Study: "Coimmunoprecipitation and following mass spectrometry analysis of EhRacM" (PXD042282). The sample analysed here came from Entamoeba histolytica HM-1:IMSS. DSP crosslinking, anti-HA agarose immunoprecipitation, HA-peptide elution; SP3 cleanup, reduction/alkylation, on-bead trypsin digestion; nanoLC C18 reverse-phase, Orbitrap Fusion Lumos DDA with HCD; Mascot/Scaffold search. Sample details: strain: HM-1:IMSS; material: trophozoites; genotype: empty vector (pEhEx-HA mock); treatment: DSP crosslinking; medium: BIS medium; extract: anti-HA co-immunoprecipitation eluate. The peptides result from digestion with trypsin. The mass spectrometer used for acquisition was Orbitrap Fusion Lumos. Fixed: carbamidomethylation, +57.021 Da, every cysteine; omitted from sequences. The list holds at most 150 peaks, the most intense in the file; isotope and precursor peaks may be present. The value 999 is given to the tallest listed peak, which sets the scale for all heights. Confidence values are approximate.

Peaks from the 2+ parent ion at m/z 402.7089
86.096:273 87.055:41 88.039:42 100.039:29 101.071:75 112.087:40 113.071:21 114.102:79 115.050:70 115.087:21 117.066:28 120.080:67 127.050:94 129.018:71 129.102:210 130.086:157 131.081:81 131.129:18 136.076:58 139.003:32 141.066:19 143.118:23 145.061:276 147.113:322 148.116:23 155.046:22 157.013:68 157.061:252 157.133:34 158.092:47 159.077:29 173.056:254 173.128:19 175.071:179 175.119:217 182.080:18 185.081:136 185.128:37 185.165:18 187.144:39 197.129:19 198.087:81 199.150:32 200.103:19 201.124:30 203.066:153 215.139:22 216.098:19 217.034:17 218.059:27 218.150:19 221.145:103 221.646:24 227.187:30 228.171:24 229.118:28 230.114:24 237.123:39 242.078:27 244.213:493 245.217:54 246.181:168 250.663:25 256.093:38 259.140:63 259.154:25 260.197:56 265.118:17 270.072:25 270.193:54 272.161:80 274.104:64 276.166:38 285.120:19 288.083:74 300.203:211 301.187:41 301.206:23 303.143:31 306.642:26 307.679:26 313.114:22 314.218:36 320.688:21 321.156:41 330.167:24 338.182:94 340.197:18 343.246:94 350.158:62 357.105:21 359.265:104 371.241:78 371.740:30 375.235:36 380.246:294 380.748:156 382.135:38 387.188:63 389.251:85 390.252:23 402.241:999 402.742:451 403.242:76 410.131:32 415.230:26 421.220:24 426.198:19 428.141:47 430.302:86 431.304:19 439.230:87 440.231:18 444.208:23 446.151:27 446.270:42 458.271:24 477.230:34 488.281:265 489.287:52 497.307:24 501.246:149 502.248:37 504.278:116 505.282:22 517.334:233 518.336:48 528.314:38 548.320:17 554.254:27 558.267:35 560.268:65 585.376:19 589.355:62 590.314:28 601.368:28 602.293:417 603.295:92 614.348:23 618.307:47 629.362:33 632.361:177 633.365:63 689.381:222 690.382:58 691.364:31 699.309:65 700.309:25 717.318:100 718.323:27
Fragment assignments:
- immonium L/I, 86.096
- immonium D, 88.039
- y1-H2O, 129.102
- y1-NH3, 130.086
- a2, 145.061
- y1, 147.113
- y1 13C, 148.116
- b2-H2O, 155.046
- b2, 173.056
- y2, 260.197
- b3-H2O, 270.072
- b3, 288.083
- y5-H2O²⁺, 307.679
- y4, 517.334
- y4 13C, 518.336
- y5-H2O, 614.348
- y5, 632.361
- y5 13C, 633.365
Best candidate: GDDEKLK 0.75 or another sequence or form 0.25
Precursor neutral mass: 803.403 Da